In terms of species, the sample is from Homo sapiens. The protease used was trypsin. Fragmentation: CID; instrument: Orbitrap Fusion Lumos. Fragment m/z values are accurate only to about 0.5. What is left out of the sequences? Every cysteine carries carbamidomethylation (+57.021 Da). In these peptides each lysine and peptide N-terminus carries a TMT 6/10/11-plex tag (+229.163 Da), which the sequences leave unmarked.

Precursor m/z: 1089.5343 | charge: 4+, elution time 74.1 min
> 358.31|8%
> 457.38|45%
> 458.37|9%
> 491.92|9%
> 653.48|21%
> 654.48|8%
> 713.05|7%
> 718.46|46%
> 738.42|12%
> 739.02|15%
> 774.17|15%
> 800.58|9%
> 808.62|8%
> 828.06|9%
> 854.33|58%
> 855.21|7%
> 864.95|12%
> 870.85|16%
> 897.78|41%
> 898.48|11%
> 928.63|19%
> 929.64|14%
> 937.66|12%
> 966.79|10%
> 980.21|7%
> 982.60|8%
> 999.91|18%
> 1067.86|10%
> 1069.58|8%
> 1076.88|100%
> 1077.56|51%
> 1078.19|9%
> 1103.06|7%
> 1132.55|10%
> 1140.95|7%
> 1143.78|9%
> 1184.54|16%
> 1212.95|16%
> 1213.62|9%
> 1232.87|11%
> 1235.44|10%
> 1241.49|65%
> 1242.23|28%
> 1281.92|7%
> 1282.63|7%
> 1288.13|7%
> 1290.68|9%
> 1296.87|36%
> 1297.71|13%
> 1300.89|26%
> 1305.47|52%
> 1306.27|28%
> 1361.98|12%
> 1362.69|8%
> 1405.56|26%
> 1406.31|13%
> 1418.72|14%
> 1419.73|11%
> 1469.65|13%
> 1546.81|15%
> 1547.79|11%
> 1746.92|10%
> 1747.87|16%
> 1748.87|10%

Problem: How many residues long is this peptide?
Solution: Residues: 38.

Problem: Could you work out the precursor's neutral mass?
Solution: The neutral mass is 4354.108 Da, from (m/z − 1.00728) × 4.

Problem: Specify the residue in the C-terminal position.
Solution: Lysine (K).

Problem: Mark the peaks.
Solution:
b1	358.31
b2	457.38
b2 isotope	458.37
y6^2+	491.92
b4	653.48
b4 isotope	654.48
y10^2+	713.05
b12^2+	738.42
b13^2+	774.17
b5	800.58
y22^3+	828.06
y13^2+	854.33
y23^3+	870.85
y14^2+	897.78
b6	928.63
b6 isotope	929.64
y27^3+	980.21
y6	982.60
b8-17	1069.58
y18^2+	1076.88
y19^2+	1140.95
b9	1143.78
y20^2+	1184.54
y21^2+	1212.95
y22^2+	1241.49
b24^2+	1281.92
b10	1290.68
y23^2+	1305.47
y24^2+	1361.98
y25^2+	1405.56
b11	1418.72
b11 isotope	1419.73
y27^2+	1469.65
b13	1546.81
b13 isotope	1547.79
b15	1746.92

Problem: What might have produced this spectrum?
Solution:
  QVPVM[+15.9949]QGTGM[+15.9949]QGASIQGGSQPGGFSPGQNQVTPQDHEK	0.99

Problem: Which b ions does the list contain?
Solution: b1, b2, b4, b5, b6, b9, b10, b11, b12, b13, b15 and b24.

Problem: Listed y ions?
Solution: y6, y10, y13, y14, y18, y19, y20, y21, y22, y23, y24, y25 and y27.

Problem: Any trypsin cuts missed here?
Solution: Zero missed sites.